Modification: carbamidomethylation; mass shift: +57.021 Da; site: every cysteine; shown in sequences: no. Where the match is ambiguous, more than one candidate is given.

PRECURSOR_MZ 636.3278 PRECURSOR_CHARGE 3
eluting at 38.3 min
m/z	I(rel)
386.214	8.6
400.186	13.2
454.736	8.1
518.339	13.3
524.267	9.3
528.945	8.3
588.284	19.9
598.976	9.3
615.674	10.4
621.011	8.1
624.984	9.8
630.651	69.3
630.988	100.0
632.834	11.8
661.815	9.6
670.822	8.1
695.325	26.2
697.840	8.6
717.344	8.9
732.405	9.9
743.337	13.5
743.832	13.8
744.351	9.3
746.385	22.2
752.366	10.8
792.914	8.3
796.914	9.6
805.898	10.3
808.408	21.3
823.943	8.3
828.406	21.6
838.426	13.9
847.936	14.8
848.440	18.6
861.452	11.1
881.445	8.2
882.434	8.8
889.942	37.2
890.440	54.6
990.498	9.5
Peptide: KYIIHDFEEYFFKK [fairly high]
Monoisotopic mass: 1905.9665 Da
Precursor error: -2.6 ppm
Share of listed intensity explained: 55%
Bond coverage: 6 of 13
Peaks accounted for: b4 (518.34) | b9^2 (588.28) | parent-17^3 (630.65) | parent-17^3 iso1 (630.99) | y10^2 (695.33) | y5 (732.41) | y12^2 (808.41) | y6 (861.45) | y13-17^2 (881.45) | y13^2 (889.94) | y13^2 iso1 (890.44) | y7 (990.50)

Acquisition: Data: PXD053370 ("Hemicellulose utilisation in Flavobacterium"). Organism: Flavobacterium sp. F52. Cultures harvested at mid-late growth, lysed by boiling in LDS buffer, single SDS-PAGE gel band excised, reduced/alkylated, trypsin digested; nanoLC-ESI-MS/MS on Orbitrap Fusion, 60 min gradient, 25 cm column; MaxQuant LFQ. Recorded for this sample: strain: DSM2064 (UW101); material: whole cells; medium: minimal A medium with glucose. Protease for the digest: trypsin. Instrument | Orbitrap Fusion.